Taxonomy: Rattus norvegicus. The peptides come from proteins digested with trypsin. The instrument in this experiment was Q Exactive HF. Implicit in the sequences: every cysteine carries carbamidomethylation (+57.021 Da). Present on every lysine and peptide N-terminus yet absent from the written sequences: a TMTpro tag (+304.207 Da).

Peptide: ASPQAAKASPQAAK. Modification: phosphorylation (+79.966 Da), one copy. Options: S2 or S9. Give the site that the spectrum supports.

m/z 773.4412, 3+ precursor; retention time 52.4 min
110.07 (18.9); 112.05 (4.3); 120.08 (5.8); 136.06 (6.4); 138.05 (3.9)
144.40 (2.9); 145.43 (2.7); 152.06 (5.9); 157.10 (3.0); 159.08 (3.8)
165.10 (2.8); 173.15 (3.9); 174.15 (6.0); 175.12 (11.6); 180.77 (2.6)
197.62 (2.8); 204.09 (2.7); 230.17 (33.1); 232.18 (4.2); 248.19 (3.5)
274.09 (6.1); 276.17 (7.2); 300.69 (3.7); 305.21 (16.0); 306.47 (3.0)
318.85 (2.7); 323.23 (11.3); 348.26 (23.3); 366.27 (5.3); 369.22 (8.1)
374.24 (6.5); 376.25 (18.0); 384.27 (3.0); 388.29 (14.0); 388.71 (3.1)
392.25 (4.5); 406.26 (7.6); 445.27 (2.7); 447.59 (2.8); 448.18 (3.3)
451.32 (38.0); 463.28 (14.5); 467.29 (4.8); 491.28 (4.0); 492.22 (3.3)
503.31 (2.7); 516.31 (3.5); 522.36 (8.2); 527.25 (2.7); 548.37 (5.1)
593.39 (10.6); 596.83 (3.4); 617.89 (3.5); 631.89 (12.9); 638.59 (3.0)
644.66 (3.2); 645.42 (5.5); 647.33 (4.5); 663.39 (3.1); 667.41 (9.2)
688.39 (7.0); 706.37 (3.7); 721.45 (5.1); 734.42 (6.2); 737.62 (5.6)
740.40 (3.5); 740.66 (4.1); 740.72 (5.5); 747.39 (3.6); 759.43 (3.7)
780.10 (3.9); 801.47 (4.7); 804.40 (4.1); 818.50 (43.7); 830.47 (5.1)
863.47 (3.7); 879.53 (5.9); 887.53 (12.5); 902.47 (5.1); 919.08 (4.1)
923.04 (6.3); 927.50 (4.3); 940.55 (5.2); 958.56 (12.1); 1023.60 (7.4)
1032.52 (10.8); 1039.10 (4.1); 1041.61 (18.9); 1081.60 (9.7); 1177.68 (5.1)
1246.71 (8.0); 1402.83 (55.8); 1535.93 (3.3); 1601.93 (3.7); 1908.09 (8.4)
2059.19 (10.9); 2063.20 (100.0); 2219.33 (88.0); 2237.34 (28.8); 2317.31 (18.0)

S9, not S2, is consistent with b2 at 463.28, b7++ at 631.89 and b8++ at 667.41. The modification is located at S9, i.e. ASPQAAKAS(+79.97)PQAAK.

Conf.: high
What each peak is:
1402.83  b9-H3PO4
818.50  y5
451.32  y1
348.26  a1
376.25  b1
305.21  cleaved tag
463.28  b2
631.89  b7++
887.53  y6-H3PO4
958.56  y7-H3PO4
593.39  y3
667.41  b8++
522.36  y2
688.39  b4
923.04  y13-H3PO4++
879.53  y12-H3PO4++
721.45  y4
830.47  b6
801.47  y5-NH3
759.43  b5
863.47  b11++
445.27  b2-H2O